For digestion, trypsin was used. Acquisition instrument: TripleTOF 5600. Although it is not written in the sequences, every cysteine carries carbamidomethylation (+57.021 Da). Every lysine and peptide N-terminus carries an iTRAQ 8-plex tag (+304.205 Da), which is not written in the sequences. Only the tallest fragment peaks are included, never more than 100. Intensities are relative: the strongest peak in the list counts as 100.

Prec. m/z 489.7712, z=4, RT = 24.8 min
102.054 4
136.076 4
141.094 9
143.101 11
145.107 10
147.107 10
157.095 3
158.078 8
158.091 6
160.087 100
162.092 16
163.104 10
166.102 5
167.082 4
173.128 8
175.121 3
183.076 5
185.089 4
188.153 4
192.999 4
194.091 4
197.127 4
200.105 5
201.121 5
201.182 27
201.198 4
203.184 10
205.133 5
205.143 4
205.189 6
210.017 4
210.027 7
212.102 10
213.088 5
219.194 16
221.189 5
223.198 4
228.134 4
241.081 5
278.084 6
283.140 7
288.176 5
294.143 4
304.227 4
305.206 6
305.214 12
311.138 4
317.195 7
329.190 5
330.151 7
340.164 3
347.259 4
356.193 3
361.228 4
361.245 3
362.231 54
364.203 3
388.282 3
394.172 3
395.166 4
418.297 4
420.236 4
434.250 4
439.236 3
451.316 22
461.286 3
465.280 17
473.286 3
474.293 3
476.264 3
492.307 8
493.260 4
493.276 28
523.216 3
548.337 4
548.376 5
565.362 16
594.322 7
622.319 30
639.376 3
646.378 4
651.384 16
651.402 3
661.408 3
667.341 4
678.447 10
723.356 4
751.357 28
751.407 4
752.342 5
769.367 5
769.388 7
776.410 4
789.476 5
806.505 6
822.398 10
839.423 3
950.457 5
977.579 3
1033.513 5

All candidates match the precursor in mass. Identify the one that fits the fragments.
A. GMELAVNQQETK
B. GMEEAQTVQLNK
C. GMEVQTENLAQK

Option: B; peptide: GMEEAQTVQLNK. b and y ions matched: 4 for A, 10 for B and 4 for C.

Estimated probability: 0.99
Fragment matches:
ion	m/z
E immonium	102.054
tag ion	305.214
internal QLN	356.193
b1	362.231
y1	451.316
a2	465.280
b2	493.276
y2-NH3	548.337
y2	565.362
a3	594.322
b3	622.319
y3	678.447
b4	751.357
y4-NH3	789.476
y4	806.505
b5	822.398
b6	950.457